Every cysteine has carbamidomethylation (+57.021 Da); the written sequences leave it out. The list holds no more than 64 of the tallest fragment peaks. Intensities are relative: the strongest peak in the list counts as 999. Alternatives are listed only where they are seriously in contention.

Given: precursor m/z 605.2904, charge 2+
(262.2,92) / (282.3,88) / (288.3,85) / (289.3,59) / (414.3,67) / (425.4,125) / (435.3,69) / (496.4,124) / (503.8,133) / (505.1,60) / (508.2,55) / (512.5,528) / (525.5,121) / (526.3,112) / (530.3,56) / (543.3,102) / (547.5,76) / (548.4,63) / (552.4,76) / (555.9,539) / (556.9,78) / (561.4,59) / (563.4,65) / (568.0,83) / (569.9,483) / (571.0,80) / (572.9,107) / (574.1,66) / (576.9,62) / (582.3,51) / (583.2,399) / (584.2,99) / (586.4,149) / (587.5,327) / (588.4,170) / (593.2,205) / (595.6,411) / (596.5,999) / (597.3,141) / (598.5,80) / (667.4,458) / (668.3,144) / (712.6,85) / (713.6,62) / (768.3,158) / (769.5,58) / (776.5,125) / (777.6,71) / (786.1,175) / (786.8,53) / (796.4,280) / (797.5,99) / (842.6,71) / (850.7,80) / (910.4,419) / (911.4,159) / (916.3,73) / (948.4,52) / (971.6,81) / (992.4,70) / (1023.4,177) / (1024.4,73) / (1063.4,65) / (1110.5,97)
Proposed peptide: VSLNEGNAYDK
Confidence in the match: 99%
Molecular formula: C51H80N14O20; Calculated mass: 1208.5673 Da; Bond coverage: 9 of 10; Precursor neutral mass: 1208.566 Da
Assignments: {"262.2": "y2", "425.4": "y3", "496.4": "y4", "667.4": "y6", "796.4": "y7", "910.4": "y8", "1023.4": "y9", "512.5": "y9 2+", "1110.5": "y10", "555.9": "y10 2+", "414.3": "b4", "543.3": "b5", "948.4": "b9", "1063.4": "b10", "282.3": "b3-H2O", "582.3": "b6-H2O", "596.5": "precursor-H2O 2+", "668.3": "y6 13C", "797.5": "y7 13C", "911.4": "y8 13C", "1024.4": "y9 13C"}

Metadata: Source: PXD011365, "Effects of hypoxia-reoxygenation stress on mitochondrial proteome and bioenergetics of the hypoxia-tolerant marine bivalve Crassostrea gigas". The biological source of the sample is Magallana gigas. Recorded for this sample: material: gill mitochondria; extract: phosphoprotein-enriched mitochondrial proteins. The digest was prepared with trypsin. Fragment m/z values are accurate only to about 0.5.